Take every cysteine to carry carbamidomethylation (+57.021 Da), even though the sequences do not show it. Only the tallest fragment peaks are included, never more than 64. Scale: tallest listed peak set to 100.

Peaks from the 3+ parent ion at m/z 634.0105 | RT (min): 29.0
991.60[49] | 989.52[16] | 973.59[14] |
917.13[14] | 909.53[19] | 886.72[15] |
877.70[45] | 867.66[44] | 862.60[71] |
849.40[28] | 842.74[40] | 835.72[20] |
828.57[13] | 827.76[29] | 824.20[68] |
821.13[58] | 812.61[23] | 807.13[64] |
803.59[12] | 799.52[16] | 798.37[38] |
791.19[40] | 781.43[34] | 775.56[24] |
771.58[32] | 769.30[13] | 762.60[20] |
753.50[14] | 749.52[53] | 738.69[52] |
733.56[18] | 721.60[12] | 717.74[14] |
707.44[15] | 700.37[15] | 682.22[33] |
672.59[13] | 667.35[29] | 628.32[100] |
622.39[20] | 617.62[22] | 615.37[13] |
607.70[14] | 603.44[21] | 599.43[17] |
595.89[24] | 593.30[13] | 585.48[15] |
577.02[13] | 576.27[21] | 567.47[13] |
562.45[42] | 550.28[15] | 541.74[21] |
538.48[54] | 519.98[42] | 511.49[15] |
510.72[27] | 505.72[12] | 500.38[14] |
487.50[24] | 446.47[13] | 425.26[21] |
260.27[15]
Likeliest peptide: DTAHLENKELDFKVIK, 99%
Molecular formula: C85H138N22O27; Calculated monoisotopic mass: 1899.0102 Da; Share of listed intensity explained: 54%; Backbone bonds with an ion: 13 of 15; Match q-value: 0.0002; Observed mass: 1899.010 Da; Order not shown by the fragments: D1-T2, D11-F12
Assigned peaks:
991.60[49] "y8" | 989.52[16] "?" | 973.59[14] "?" |
917.13[14] "?" | 909.53[19] "b8" | 886.72[15] "?" |
877.70[45] "b15++" | 867.66[44] "?" | 862.60[71] "y7" |
849.40[28] "?" | 842.74[40] "y14++" | 835.72[20] "?" |
828.57[13] "?" | 827.76[29] "?" | 824.20[68] "?" |
821.13[58] "b14++" | 812.61[23] "?" | 807.13[64] "y13++" |
803.59[12] "?" | 799.52[16] "?" | 798.37[38] "?" |
791.19[40] "?" | 781.43[34] "b7" | 775.56[24] "?" |
771.58[32] "b13++" | 769.30[13] "?" | 762.60[20] "b13-H2O++" |
753.50[14] "?" | 749.52[53] "y6" | 738.69[52] "y12++" |
733.56[18] "?" | 721.60[12] "?" | 717.74[14] "?" |
707.44[15] "b12++" | 700.37[15] "?" | 682.22[33] "y11++" |
672.59[13] "?" | 667.35[29] "b6" | 628.32[100] "precursor-H2O+++" |
622.39[20] "?" | 617.62[22] "y10++" | 615.37[13] "?" |
607.70[14] "?" | 603.44[21] "?" | 599.43[17] "?" |
595.89[24] "?" | 593.30[13] "?" | 585.48[15] "?" |
577.02[13] "?" | 576.27[21] "b10++" | 567.47[13] "b10-H2O++" |
562.45[42] "?" | 550.28[15] "?" | 541.74[21] "?" |
538.48[54] "y13+++ or b5" | 519.98[42] "b9++" | 511.49[15] "?" |
510.72[27] "?" | 505.72[12] "?" | 500.38[14] "?" |
487.50[24] "y4" | 446.47[13] "b8-H2O++" | 425.26[21] "b4" |
260.27[15] "y2"

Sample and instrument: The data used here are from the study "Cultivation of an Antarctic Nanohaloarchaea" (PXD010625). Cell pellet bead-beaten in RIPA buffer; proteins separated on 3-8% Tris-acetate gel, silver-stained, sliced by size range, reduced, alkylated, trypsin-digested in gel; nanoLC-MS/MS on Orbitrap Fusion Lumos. The sample: run type: fraction series; organism: Candidatus Nanohaloarchaeum antarcticus with Halorubrum lacusprofundi (enrichment co-culture); material: cells (whole cell protein extract); extract: SDS-PAGE gel slice, in-gel trypsin digest; fraction: gel slice 52-95 kDa. For digestion, trypsin was used. Spectrometer: Orbitrap Fusion Lumos. Low-resolution MS/MS; allow 0.5 m/z on fragment masses.